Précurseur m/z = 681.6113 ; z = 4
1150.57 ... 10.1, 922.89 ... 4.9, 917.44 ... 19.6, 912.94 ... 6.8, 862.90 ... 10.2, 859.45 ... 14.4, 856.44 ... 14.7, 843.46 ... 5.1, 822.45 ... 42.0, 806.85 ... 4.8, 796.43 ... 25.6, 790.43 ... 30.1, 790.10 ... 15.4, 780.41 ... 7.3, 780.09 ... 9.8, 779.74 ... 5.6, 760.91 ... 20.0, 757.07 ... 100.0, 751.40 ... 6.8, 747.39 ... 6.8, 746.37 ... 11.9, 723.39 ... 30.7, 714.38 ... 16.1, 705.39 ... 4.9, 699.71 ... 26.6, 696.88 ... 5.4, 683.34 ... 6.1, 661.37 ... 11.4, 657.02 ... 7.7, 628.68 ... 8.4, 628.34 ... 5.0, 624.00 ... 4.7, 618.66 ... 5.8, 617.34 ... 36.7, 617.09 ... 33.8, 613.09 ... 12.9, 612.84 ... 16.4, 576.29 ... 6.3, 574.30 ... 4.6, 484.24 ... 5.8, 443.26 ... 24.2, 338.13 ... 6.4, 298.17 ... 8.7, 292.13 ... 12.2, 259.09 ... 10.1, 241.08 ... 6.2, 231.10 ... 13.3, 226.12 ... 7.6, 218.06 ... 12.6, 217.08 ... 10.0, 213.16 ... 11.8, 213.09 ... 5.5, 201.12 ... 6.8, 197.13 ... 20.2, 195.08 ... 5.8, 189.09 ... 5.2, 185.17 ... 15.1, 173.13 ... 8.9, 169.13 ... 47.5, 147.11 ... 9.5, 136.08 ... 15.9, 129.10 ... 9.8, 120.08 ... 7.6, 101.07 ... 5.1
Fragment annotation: 147.11 (y1) | 628.34 (y15+++) | 661.37 (y16+++) | 699.71 (y17+++) | 723.39 (y18+++) | 757.07 (y19+++) | 790.10 (y20+++) | 822.45 (y21+++) | 617.09 (y21++++) | 259.09 (b2) | 129.10 (y1-H2O) | 241.08 (b2-H2O) | 338.13 (b3-H2O) | 231.10 (a2) | 298.17 (int PVT) | 484.24 (int PVTAD) | 101.07 (imm(Q)) | 617.34 (y21++++ isotope) | 628.68 (y15+++ isotope) | 790.43 (y20+++ isotope)
Best candidate: EEPVTADVINPMALRQREELREK
Estimated confidence: strong, 90%
Alternative assignments: nothing close
Molecular formula: C115H195N35O39S; Calculated mass: 2722.4072 Da; Error: +3.3 ppm; Cleavages seen: 8 of 22; Protein match: U4/U6.U5 tri-snRNP-associated protein 1 (SART1, O43290); Location: 148-170; Neutral mass: 2722.416 Da

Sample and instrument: Sample from Homo sapiens. Sample conditions: material: colorectal tissue, microdissected cells (FFPE); clinical group: adenoma. Protease for the digest: trypsin. Ion dissociation was performed by HCD.